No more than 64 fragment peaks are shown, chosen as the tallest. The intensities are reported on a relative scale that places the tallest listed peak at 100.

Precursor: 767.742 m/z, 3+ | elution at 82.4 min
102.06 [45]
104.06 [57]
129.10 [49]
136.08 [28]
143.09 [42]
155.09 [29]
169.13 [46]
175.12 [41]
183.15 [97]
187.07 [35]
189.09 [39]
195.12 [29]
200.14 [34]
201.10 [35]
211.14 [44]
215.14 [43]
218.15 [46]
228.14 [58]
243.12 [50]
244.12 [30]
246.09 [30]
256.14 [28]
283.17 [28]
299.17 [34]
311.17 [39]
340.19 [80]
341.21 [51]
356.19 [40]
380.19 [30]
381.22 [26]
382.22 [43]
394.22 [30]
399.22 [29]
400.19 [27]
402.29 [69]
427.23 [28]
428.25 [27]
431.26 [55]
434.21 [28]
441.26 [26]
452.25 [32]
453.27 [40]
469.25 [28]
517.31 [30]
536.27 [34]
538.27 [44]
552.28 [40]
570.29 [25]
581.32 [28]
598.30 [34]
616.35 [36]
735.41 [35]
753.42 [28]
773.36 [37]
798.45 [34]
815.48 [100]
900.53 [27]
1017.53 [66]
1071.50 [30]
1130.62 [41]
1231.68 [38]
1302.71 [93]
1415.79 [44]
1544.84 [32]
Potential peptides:
1) TSMNLPIELATLSDQAVDKVR [confident]
PTMs: none; Calculated mass: 2300.2046 Da; Neutral mass: 2300.204 Da
Assigned peaks:
102.06 [45] <E immonium>
104.06 [57] <M immonium>
129.10 [49] <unassigned>
136.08 [28] <unassigned>
143.09 [42] <unassigned>
155.09 [29] <unassigned>
169.13 [46] <unassigned>
175.12 [41] <y1>
183.15 [97] <unassigned>
187.07 [35] <unassigned>
189.09 [39] <unassigned>
195.12 [29] <unassigned>
200.14 [34] <unassigned>
201.10 [35] <unassigned>
211.14 [44] <unassigned>
215.14 [43] <unassigned>
218.15 [46] <unassigned>
228.14 [58] <unassigned>
243.12 [50] <unassigned>
244.12 [30] <unassigned>
246.09 [30] <unassigned>
256.14 [28] <unassigned>
283.17 [28] <unassigned>
299.17 [34] <int QAV>
311.17 [39] <unassigned>
340.19 [80] <unassigned>
341.21 [51] <unassigned>
356.19 [40] <unassigned>
380.19 [30] <unassigned>
381.22 [26] <unassigned>
382.22 [43] <unassigned>
394.22 [30] <unassigned>
399.22 [29] <unassigned>
400.19 [27] <unassigned>
402.29 [69] <y3>
427.23 [28] <unassigned>
428.25 [27] <unassigned>
431.26 [55] <unassigned>
434.21 [28] <unassigned>
441.26 [26] <unassigned>
452.25 [32] <unassigned>
453.27 [40] <int LPIE>
469.25 [28] <unassigned>
517.31 [30] <y4>
536.27 [34] <unassigned>
538.27 [44] <unassigned>
552.28 [40] <unassigned>
570.29 [25] <unassigned>
581.32 [28] <unassigned>
598.30 [34] <unassigned>
616.35 [36] <unassigned>
735.41 [35] <unassigned>
753.42 [28] <unassigned>
773.36 [37] <unassigned>
798.45 [34] <y7-NH3>
815.48 [100] <y7>
900.53 [27] <unassigned>
1017.53 [66] <y9>
1071.50 [30] <unassigned>
1130.62 [41] <y10>
1231.68 [38] <y11>
1302.71 [93] <y12>
1415.79 [44] <y13>
1544.84 [32] <y14>

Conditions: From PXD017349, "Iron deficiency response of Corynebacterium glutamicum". Sample organism: Corynebacterium glutamicum ATCC 13032. Proteins were subjected to digestion with trypsin. Note that the instrument was TripleTOF 6600.